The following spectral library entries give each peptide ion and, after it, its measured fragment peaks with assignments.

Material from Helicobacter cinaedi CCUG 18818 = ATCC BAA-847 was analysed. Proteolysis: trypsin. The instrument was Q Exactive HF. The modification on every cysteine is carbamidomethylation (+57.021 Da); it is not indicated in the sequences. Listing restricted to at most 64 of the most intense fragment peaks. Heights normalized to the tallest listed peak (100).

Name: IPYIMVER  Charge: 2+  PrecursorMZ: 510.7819
110.072 8
120.081 12
126.056 1
129.102 16
130.086 5
136.076 23 imm Y
136.086 2
137.060 2
143.118 8
147.113 6
158.093 2 y1-NH3
175.119 22 y1
183.113 2
183.149 13 a2
185.165 2
199.181 3
200.140 5
201.124 3
204.135 2
207.112 2
211.144 12 b2
214.782 3
215.139 2
217.097 2
217.137 3 int. IM-CO
226.117 2
231.116 2 int. MV
233.128 60 int. PY-CO
233.156 2
235.109 5
244.129 2
245.133 3 int. IM
249.097 2
249.125 2
249.160 8 int. YI-CO
260.196 2
261.124 40 int. PY
269.125 3
277.155 5 int. YI
287.136 5 y2-NH3
288.203 3
294.183 2
303.998 2
304.161 5 y2
374.208 14 b3
386.203 4 y3-NH3
403.230 12 y3
408.195 3 int. YIM
454.240 23 y7^2
477.255 2
479.265 2
486.309 2
505.250 3 int. PYIM
517.242 4 y4-NH3
534.270 53 y4
630.345 2
647.230 3
647.355 100 y5
647.483 3
793.409 7
810.418 100 y6
810.557 2
890.449 3 y7-NH3
907.471 44 y7
Confidence in the match: secure

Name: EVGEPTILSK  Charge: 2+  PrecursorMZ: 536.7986
102.055 25 a1
110.072 10
120.081 13
129.102 27 y1-H2O
130.050 11
130.086 10 y1-NH3
136.076 12
138.092 4
140.071 4
141.066 6
147.113 18 y1
156.102 7
159.077 10 int. GE-CO
159.092 7
166.061 4
170.045 23
171.112 6 int. PT-CO
175.119 4
181.097 13 int. PT-H2O
183.113 48
185.092 4
187.071 68 int. GE
199.108 16 int. PT
201.123 90 a2
203.103 12
211.108 26 b2-H2O
214.399 3
216.133 6 y2-H2O
223.108 3
229.118 9 b2
231.097 5
234.145 21 y2
240.135 6
244.165 5
251.150 6
267.116 6
268.130 7 b3-H2O
286.140 5 b3
294.181 21 int. PTI-H2O
312.191 27 int. PTI
329.710 15 y6^2
347.229 32 y3
367.162 5
397.282 10
399.222 4
418.265 6
425.277 13 int. PTIL
460.314 11 y4
480.244 8
494.296 4
498.259 6
512.311 7 int. PTILS
547.310 3
561.361 8 y5
583.351 3
611.338 5
640.402 9 y6-H2O
658.414 100 y6
694.379 8
777.410 6
826.462 4 y8-H2O
841.408 4
844.478 35 y8
868.378 3
Confidence in the match: secure

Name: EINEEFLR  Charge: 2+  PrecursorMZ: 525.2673
102.056 10 a1
110.072 10
120.081 28 imm F
129.066 20
129.102 23
130.087 6
135.044 8
136.076 8
143.118 6
147.113 7
157.134 4
158.093 6 y1-NH3
165.054 5
169.134 4
170.118 6
175.119 47 y1
197.129 64
199.071 3
201.124 9
213.087 5
213.649 4
215.139 87 a2
216.099 7 int. NE-CO
220.133 3
225.123 13 b2-H2O
226.082 10 int. NE-H2O
226.121 4
229.155 5
240.134 4
243.133 7 b2
244.093 16 int. NE
259.093 3 int. EE
271.176 8 y2-NH3
275.172 6
288.203 19 y2
294.146 4
304.013 4
339.167 15 b3-H2O
356.110 3
368.194 3
373.134 8 int. NEE
386.194 10
387.177 5
390.199 4
418.244 5 y3-NH3
435.272 43 y3
451.179 4
546.306 11 y4-H2O
547.300 4
564.315 50 y4
645.292 4
657.331 4
675.346 14 y5-H2O
693.357 35 y5
700.453 4
703.342 5
772.365 6
789.386 3 y6-H2O
790.373 22 y6-NH3
800.357 6
807.400 100 y6
818.370 15
886.499 4
931.449 3
Confidence in the match: secure

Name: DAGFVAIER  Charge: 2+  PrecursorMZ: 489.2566
110.072 5
116.071 4
120.081 63 imm F
129.102 15
130.087 5
136.076 36
141.066 10
147.113 15
157.134 4 int. AI-CO
158.093 5 y1-NH3
159.076 77 a2
171.114 5 int. VA
175.119 41 y1
177.102 24 int. GF-CO
183.113 6
185.129 4 int. AI
187.071 53 b2
187.090 3
199.072 3
201.124 6
205.097 11 int. GF
215.140 6 int. IE-CO
218.149 3
219.149 8 int. FV-CO
226.082 3 b3-H2O
226.121 3
243.134 13 int. IE
244.093 60 b3
246.182 8
247.144 3 int. FV
249.160 25
269.125 7
276.136 4 int. AGF
277.156 8
285.157 5
287.135 14 y2-NH3
289.120 4
298.142 3
304.008 10
304.127 3
304.163 16 y2
305.184 6
318.184 3
345.159 4
346.144 3
360.268 3
361.200 4
363.166 12 a4
375.207 7
391.160 10 b4
400.221 7 y3-NH3
417.246 17 y3
418.258 4
432.238 4
471.310 13
570.331 4
587.351 100 y5
589.332 14
702.415 23
730.350 3
734.420 23 y6
791.441 79 y7
865.475 7
872.470 5
Confidence in the match: secure

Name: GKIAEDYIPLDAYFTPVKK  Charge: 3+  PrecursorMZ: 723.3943
110.072 34
120.081 9 imm F
129.102 35 y1-H2O
136.076 32 imm Y
175.119 11
183.149 59 int. IP-CO
186.124 18 b2
211.144 16 int. IP
252.108 7
254.150 7
268.166 6
275.207 12 y2
281.197 8 b3-H2O
299.208 7 b3
316.114 8 int. AED
325.224 13 int. PVK
326.171 34 int. PLD
351.208 8
369.214 11
397.208 10 int. PLDA
413.730 23
451.184 8
471.329 38 y4
479.179 7 int. AEDY
499.287 5 b5
533.306 13
572.377 17 y5
592.260 10
601.343 8
614.314 11 b6
639.860 12 y11^2
646.391 11
672.379 9
719.445 22 y6
725.865 8
729.400 21
761.415 14
769.362 11
777.377 30 b7
794.393 21
809.422 6
826.453 100
832.458 12
843.927 10
862.466 7 a8
864.460 7
882.503 19 y7
890.461 36 b8
933.501 13
953.547 16 y8
963.511 14
971.498 6
979.505 11
1010.506 14
1062.545 9
1068.572 29 y9
1074.593 10
1094.551 7
1181.651 9 y10
1205.633 11
1223.597 10
1278.710 33 y11
1336.673 6
1450.730 6
Confidence in the match: secure